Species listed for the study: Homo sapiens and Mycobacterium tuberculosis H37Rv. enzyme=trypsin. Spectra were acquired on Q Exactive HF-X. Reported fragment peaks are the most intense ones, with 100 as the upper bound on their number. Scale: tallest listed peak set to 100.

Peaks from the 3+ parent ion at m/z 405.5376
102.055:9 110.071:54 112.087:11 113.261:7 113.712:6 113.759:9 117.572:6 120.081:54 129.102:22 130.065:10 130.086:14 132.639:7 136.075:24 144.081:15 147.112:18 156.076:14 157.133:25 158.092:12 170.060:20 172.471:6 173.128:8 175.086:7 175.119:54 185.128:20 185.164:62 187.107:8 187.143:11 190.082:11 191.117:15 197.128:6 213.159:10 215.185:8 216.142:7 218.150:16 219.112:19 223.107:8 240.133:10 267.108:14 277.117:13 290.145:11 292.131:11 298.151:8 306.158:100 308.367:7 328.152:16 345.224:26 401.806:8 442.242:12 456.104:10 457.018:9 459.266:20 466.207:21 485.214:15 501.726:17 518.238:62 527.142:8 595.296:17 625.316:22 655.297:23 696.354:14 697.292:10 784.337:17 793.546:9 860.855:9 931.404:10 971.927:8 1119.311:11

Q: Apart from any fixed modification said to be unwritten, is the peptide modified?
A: No, nothing to report.

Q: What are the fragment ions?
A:
ion	m/z
y1	175.119
y2	306.158
y4	518.238
y5	655.297
y5 2+	328.152
y6	784.337
y7	931.404
y7 2+	466.207
y8 2+	501.726
b2	213.159
y1-NH3	158.092
a2	185.164
int. LA-CO	157.133
int. LA	185.128
int. AF-CO	191.117
int. AF	219.112
int. EH	267.108
int. FE	277.117
int. AFEH	485.214
E immonium	102.055
H immonium	110.071
R-NH3 immonium	112.087
F immonium	120.081

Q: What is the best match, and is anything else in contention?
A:
- VLAFEHPDMR [0.99]

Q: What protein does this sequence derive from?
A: Phenolphthiocerol/phthiocerol polyketide synthase subunit D (ppsD, P9WQE3, Mycobacterium tuberculosis), residues 1367 to 1376.

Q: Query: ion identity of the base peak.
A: The ion y2 accounts for m/z 306.158: the last 2 residues (MR), charge 1+.

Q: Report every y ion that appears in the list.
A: y1, y2, y4, y5, y6, y7 and y8.

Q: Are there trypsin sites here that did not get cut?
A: It has none.